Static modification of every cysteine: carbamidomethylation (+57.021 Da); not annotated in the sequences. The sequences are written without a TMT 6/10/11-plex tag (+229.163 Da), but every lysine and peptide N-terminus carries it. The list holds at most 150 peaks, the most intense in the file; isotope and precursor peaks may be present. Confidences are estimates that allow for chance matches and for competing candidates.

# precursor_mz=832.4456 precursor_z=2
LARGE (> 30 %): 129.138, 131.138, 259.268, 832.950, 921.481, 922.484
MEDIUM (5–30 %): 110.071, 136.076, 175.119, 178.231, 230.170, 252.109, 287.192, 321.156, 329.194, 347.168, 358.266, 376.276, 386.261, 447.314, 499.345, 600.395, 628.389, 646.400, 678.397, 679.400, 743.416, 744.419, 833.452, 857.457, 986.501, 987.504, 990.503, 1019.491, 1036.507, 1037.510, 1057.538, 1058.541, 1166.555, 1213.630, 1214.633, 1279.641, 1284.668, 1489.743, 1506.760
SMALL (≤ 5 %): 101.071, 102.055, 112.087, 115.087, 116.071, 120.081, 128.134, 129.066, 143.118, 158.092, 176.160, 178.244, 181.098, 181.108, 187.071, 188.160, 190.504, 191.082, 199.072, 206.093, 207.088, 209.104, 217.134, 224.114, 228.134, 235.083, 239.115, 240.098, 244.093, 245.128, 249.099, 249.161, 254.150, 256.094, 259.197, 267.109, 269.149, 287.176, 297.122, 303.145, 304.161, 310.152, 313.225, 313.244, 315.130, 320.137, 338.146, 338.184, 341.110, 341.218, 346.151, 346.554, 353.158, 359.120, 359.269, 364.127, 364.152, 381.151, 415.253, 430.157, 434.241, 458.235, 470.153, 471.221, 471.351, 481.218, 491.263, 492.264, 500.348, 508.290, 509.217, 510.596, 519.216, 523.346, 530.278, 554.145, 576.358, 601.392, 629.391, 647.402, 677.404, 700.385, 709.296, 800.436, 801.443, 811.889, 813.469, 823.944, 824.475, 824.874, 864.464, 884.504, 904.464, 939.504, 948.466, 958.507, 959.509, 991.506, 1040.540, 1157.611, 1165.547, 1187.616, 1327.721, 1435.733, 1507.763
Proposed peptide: RLEDGNIEYIGR
Probability correct: 55%
Alternative assignments: VALDDGEVVGFSAR, probability 10%
Measured neutral mass: 1662.877 Da
Ion assignments for the leading candidate:
imm(E): 102.055
imm(R-NH3): 112.087
reporter: 128.134
reporter: 129.138
reporter: 131.138
imm(Y): 136.076
y(1)-NH3: 158.092
y(1): 175.119
cleaved tag: 230.170
y(4)-NH3: 491.263
y(4)-NH3 M+1: 492.264
b(2): 499.345
b(2) M+1: 500.348
y(4): 508.290
a(3): 600.395
b(3): 628.389
b(3) M+1: 629.391
b(4): 743.416
b(4) M+1: 744.419
b(5): 800.436
p-NH3(2+): 823.944
y(7): 864.464
y(8)-NH3: 904.464
y(8): 921.481
y(8) M+1: 922.484
y(9)-NH3: 1019.491
y(9): 1036.507
y(9) M+1: 1037.510
y(10): 1165.547

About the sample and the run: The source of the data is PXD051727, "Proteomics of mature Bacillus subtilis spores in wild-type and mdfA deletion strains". Species of origin: Bacillus subtilis PY79. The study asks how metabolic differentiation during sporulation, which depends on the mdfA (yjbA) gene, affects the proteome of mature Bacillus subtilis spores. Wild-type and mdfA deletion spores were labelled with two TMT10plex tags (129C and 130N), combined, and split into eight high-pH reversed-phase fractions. Conditions of this sample: strain: PY79; material: mature spores; extract: high pH reversed-phase peptide fraction; fraction: 1. Proteins were cut into peptides with trypsin. Analysis was carried out on Orbitrap Fusion.